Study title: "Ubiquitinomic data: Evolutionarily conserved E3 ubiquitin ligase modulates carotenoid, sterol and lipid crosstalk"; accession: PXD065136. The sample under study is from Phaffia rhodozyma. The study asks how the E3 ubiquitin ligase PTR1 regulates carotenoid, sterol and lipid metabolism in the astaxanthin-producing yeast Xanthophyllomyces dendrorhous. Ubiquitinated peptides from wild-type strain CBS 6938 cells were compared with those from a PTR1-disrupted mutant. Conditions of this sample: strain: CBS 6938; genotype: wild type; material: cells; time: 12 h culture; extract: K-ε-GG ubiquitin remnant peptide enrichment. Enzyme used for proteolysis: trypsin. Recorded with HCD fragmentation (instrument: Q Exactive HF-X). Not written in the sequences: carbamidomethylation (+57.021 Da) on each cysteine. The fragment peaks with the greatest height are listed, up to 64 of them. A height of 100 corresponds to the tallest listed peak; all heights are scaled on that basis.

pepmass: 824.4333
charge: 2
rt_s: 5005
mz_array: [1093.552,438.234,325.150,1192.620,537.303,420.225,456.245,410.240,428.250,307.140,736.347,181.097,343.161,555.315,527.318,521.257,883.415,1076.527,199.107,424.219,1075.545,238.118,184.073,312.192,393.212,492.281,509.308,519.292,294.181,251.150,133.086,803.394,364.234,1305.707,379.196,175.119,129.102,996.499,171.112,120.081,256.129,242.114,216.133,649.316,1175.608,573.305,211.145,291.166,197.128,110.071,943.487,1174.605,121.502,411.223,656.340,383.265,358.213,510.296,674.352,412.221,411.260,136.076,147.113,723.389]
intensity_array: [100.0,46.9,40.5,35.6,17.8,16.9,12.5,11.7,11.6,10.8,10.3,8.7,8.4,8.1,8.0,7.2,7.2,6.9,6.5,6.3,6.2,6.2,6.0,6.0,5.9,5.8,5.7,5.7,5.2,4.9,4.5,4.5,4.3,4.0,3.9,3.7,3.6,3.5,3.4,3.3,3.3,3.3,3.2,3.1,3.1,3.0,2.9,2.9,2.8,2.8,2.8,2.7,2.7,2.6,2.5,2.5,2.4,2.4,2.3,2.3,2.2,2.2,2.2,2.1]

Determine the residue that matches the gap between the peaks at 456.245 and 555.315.
The gap comes to 99.070. The residue that fits is valine (V), residue mass 99.068.

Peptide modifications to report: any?
No.

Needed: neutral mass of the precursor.
It is 1646.852 Da, since (m/z − 1.00728) × 2 gives that value.

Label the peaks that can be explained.
147.113  y1
291.166  y3
521.257  y5
649.316  y6
736.347  y7
883.415  y8
996.499  y9
1093.552  y10
1192.620  y11
1305.707  y12
242.114  b3
343.161  b4
456.245  b5
555.315  b6
129.102  y1-H2O
216.133  y2-H2O
1075.545  y10-H2O
1076.527  y10-NH3
1174.605  y11-H2O
325.150  b4-H2O
438.234  b5-H2O
537.303  b6-H2O
428.250  a5
527.318  a6
171.112  internal-PT-CO
181.097  internal-PT-H2O
197.128  internal-VP
199.107  internal-PT
211.145  internal-PL
238.118  internal-GPT-H2O
256.129  internal-GPT
294.181  internal-PTI-H2O
312.192  internal-PTI
358.213  internal-PLF
411.260  internal-PTIV
573.305  internal-PLFSQ
674.352  internal-PLFSQT
120.081  imm(F)
1175.608  y11-H2O isotope

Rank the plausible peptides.
- SGPTIVPLFSQTEGSK | 0.99

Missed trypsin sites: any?
No missed sites.

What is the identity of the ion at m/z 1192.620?
Ion: y11. m/z: 1192.620. Corresponds to the last 11 residues (VPLFSQTEGSK), charge 1+.